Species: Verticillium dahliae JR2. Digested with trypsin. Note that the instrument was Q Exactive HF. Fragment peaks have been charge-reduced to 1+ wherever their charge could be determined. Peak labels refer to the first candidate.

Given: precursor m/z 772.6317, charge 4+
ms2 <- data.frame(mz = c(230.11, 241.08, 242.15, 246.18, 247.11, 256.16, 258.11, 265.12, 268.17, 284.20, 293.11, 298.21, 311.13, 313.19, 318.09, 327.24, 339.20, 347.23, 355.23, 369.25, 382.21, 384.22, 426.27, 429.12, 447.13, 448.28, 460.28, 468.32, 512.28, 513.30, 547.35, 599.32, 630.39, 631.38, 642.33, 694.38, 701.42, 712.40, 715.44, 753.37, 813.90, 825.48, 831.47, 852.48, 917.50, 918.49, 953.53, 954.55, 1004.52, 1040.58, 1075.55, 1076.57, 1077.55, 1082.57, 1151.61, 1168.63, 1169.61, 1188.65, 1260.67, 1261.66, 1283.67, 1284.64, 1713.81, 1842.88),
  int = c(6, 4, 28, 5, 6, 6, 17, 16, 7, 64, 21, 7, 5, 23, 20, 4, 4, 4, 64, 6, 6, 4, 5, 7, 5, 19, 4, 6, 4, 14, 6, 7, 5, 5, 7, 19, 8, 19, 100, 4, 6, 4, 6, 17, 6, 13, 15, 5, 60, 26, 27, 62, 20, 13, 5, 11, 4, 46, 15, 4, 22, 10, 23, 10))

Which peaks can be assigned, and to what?
246.18 → y2
256.16 → internal AAL
268.17 → internal PAV
313.19 → b4
318.09 → internal SDD
347.23 → y3
355.23 → internal LIQ
447.13 → internal ESDD
448.28 → y4
512.28 → b6
547.35 → y5
599.32 → b7
642.33 → y12++
694.38 → b8-H2O
712.40 → b8
715.44 → y7
813.90 → y15++
825.48 → b9
953.53 → b10
1040.58 → y10
1082.57 → b11
1151.61 → y11-NH3
1168.63 → y11
1283.67 → y12
1713.81 → y16
1842.88 → y17

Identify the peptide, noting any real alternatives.
GAALQASLIQEYESDDIDQSTHPAVTTVK [98%]

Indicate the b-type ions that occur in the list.
b4, b6, b7, b8, b9, b10 and b11.

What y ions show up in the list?
y2, y3, y4, y5, y7, y10, y11, y12, y15, y16 and y17.

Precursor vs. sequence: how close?
The calculated value is m/z 772.6334, and the resulting error is -2.2 ppm.

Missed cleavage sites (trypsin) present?
The peptide contains none.